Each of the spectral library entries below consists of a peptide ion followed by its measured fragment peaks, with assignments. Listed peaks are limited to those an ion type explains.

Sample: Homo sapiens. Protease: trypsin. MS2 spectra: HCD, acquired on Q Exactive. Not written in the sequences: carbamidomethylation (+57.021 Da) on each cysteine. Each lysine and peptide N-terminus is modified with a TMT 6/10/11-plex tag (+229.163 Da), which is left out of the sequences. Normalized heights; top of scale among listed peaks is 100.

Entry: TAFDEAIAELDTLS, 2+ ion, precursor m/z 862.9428
(157.134 5) "internal-AI-CO";(173.092 8) "internal-EA-CO";(185.129 7) "internal-AI"
(187.144 10) "internal-TL-CO";(189.088 2) "internal-DT-CO";(197.129 9) "internal-TL-H2O"
(199.072 7) "internal-DT-H2O";(201.087 33) "internal-EA";(201.124 5) "y2-H2O"
(215.139 10) "internal-TL";(217.082 14) "internal-DT";(219.134 3) "y2"
(225.124 7) "internal-EL-H2O";(229.118 6) "internal-LD";(230.170 13) "tag ion"
(243.134 3) "internal-EL";(245.077 5) "internal-DE";(296.161 2) "internal-EAI-H2O"
(302.171 3) "y3-H2O";(303.224 2) "a1";(312.156 21) "internal-LDT-H2O"
(314.171 10) "internal-EAI";(316.115 2) "internal-DEA";(330.166 8) "internal-LDT"
(331.218 9) "b1";(340.150 6) "internal-ELD-H2O";(358.161 3) "internal-ELD"
(374.261 2) "a2";(402.255 14) "b2";(429.197 5) "internal-DEAI"
(521.329 3) "a3";(549.324 16) "b3";(664.351 58) "b4"
(765.398 8) "a5";(775.385 2) "b5-H2O";(793.394 100) "b5"
(846.420 9) "b6-H2O";(949.520 12) "a7";(959.503 3) "b7-H2O"
(977.515 73) "b7";(1020.557 2) "a8";(1030.541 2) "b8-H2O"
(1048.551 41) "b8";(1149.596 4) "a9";(1177.594 45) "b9"
(1290.677 3) "b10";(1405.707 4) "b11";(1488.751 3) "b12-H2O"
Estimated probability: 0.99